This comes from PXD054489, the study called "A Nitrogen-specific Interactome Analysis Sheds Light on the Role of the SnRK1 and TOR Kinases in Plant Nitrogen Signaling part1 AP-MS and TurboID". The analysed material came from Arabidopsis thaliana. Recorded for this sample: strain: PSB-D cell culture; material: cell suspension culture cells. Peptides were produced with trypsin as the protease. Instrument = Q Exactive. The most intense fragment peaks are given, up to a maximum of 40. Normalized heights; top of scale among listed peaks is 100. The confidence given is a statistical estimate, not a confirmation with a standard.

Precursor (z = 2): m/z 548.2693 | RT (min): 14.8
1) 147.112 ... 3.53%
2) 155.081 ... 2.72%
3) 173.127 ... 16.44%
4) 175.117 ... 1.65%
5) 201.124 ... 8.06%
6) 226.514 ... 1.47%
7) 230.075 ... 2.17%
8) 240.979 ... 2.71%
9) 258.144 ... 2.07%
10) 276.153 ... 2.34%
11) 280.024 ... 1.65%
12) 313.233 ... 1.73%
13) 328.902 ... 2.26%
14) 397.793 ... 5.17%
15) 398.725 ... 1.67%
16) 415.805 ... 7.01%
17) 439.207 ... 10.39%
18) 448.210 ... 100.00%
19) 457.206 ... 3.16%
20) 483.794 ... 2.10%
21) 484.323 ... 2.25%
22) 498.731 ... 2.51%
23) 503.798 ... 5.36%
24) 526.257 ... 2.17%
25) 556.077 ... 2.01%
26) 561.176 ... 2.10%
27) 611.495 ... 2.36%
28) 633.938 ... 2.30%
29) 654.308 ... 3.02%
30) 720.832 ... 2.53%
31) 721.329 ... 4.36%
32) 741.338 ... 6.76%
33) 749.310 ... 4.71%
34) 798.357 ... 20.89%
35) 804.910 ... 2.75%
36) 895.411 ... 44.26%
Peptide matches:
#1 VTPGSQSYEK [99%]
Modifications: none
Chemical formula: C47H74N12O18
Theoretical neutral mass: 1094.5244 Da
Matched intensity: 78%
Backbone bonds with an ion: 8 of 9
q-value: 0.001
Neutral mass: 1094.524 Da
Annotation: 147.11 y1+, 155.08 int(PG), 173.13 a2+, 201.12 b2+, 258.14 y2-H2O+, 276.15 y2+, 439.21 y8-H2O++, 448.21 y8++, 498.73 y9++, 526.26 y4+, 654.31 y5+, 741.34 y6+, 798.36 y7+, 895.41 y8+